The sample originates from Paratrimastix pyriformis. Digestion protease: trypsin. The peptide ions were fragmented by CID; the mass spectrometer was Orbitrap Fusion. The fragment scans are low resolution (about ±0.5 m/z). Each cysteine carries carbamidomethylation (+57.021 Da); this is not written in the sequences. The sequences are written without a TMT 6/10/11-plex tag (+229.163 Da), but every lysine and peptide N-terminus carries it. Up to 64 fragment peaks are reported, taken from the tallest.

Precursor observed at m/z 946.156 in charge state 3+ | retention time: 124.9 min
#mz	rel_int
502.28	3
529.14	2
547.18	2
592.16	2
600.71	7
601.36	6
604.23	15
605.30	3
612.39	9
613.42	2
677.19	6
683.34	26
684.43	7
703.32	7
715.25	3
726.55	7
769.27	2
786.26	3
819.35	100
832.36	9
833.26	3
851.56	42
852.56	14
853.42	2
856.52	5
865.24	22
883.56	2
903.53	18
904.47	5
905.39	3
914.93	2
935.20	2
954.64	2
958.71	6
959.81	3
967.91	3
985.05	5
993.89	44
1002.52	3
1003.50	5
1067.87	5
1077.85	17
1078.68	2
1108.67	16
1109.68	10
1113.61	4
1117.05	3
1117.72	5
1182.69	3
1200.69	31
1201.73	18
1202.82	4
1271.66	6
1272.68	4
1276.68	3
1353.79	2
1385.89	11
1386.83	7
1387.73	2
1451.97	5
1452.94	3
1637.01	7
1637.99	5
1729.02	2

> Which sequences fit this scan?
  TPALAPAPCPFVNAPTVAEVGEENR, 99%

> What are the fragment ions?
547.18 -> y4, 604.23 -> y5, 605.30 -> y5 isotope, 612.39 -> b4, 613.42 -> b4 isotope, 683.34 -> b5, 684.43 -> b5 isotope, 703.32 -> y6, 726.55 -> b12^2+, 819.35 -> b14^2+, 832.36 -> y7, 833.26 -> y7 isotope, 851.56 -> b7, 852.56 -> b7 isotope, 865.24 -> y16^2+, 903.53 -> y8, 904.47 -> y8 isotope, 958.71 -> b17-H2O^2+, 993.89 -> y18^2+, 1002.52 -> y9, 1067.87 -> b19^2+, 1077.85 -> y20^2+, 1108.67 -> b9, 1109.68 -> b9 isotope, 1117.05 -> b20^2+, 1182.69 -> y11-H2O, 1200.69 -> y11, 1201.73 -> y11 isotope, 1271.66 -> y12, 1272.68 -> y12 isotope, 1385.89 -> y13, 1386.83 -> y13 isotope, 1451.97 -> b12, 1452.94 -> b12 isotope, 1637.01 -> b14, 1637.99 -> b14 isotope, 1729.02 -> y16